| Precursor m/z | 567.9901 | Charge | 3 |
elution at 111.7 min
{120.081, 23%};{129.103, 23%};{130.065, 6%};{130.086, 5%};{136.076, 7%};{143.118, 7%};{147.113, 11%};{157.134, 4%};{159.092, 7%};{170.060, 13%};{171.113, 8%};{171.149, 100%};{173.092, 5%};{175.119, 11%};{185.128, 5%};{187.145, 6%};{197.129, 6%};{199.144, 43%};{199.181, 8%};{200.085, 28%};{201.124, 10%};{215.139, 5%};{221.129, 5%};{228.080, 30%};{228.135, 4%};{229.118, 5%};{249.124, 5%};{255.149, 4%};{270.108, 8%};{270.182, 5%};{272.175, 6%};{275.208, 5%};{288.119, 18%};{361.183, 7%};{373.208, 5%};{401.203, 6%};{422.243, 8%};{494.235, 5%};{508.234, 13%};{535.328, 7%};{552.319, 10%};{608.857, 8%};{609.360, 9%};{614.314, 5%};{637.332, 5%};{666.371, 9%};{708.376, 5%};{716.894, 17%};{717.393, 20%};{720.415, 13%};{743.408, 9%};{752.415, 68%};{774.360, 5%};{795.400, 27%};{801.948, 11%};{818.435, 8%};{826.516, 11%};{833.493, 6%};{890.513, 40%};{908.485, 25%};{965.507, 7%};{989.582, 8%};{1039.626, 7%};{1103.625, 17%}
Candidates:
1) VVATDINVGAQVIM(+15.99)KK [99%]
Modifications: oxidation on M14 | Chemical formula: C74H132N20O23S | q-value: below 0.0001 | Observed mass: 1700.948 Da
Fragment ions: 171.15: a2+; 752.42: y14++; 199.14: b2+; 890.51: y8+; 129.10: y1-H2O+; 717.39: y13++ isotope; 288.12: ATD internal; 716.89: y13++; 1103.63: y10+; 720.42: y14-CH4SO++; 801.95: y15++; 147.11: y1+; 826.52: y8-CH4SO+; 552.32: y10++; 201.12: DI-CO internal; 743.41: y14-H2O++; 666.37: y12++; 609.36: y11++ isotope; 989.58: y9+; 270.11: ATD-H2O internal; 608.86: y11++; 171.11: VA internal; 422.24: y3+; 143.12: VA-CO internal; 1039.63: y10-CH4SO+; 535.33: y4+; 401.20: ATDI internal; 833.49: y7+; 130.09: y1-NH3+; 708.38: y13-NH3++; 173.09: AT internal; 229.12: DI internal; 270.18: b3+; 275.21: y2+; 228.14: IN internal

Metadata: Organism: Drosophila melanogaster. Experimental condition: strain: S2R+; material: cells; genotype: control knockdown (lacZ dsRNA). The protease here was trypsin. Peptides were fragmented with HCD and the spectra were recorded on Q Exactive Plus.